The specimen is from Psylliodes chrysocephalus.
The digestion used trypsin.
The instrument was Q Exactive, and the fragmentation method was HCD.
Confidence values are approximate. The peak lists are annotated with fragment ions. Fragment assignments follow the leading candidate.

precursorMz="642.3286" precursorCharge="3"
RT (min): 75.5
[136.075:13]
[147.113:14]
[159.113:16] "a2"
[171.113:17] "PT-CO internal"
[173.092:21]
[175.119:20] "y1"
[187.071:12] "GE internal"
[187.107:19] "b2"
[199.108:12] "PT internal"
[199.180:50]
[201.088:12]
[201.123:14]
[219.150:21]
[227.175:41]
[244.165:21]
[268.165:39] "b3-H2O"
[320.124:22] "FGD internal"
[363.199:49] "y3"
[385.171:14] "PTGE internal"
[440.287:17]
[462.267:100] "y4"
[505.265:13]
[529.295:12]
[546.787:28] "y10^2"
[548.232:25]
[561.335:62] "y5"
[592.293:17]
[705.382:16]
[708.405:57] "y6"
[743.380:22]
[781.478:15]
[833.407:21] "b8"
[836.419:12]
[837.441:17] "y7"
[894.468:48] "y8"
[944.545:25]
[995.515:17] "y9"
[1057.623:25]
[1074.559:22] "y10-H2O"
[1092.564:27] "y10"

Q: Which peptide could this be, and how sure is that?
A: VSVFGDLDPTGEFVVSTR [0.99]

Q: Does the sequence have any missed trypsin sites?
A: Zero.

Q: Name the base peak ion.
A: Peak m/z 462.267 -> y4: the last 4 residues (VSTR), charge 1+.